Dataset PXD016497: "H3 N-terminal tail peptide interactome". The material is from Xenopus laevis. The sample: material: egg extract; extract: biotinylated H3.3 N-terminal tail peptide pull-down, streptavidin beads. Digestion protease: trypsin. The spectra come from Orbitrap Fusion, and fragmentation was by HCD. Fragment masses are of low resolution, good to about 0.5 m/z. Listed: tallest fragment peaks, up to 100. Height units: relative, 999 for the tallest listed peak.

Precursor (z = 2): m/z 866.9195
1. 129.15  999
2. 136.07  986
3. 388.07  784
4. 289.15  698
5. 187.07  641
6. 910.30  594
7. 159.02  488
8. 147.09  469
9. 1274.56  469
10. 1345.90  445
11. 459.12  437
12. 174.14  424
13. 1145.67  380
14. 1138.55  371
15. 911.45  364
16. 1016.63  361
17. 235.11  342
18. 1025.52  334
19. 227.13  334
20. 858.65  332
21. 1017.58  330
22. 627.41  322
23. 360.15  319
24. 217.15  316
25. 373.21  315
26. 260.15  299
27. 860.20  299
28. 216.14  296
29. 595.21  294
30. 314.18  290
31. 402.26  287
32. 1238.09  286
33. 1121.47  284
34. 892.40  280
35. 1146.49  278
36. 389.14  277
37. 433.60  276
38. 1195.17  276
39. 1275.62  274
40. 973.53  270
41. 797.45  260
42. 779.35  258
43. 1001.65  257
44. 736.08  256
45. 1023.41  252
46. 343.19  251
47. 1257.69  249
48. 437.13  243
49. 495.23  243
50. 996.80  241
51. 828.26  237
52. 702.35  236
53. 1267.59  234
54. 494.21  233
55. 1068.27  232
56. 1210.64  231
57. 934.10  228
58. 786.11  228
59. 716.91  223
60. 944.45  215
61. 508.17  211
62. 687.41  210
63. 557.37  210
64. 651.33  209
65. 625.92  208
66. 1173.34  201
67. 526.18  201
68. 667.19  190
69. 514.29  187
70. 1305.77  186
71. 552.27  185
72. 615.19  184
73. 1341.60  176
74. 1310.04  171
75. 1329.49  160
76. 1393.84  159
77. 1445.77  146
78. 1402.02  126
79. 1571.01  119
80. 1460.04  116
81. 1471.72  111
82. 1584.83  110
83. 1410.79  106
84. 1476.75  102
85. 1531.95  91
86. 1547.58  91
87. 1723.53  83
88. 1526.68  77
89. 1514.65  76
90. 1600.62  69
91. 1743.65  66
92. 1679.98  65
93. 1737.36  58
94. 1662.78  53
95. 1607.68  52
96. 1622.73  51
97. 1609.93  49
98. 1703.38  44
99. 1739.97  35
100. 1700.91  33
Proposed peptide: [Acetyl]-MDVAEENSEEALLIK
Assignment confidence: 99%
Calculated monoisotopic mass: 1731.8237 Da; Precursor error: +0.4 ppm; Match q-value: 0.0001; Stretches of unproven order: N7-E10, A11-L12
Annotated peaks:
129.15: y1-H2O+
147.09: y1+
174.14: b1+
260.15: y2+
289.15: b2+
360.15: a3+
373.21: y3+
388.07: b3+
389.14: b3+ M+1
459.12: b4+
557.37: y5+
797.45: y7-H2O+
1016.63: y9+
1145.67: y10+
1146.49: y10+ M+1
1257.69: y11-NH3+
1274.56: y11+
1275.62: y11+ M+1
1345.90: y12+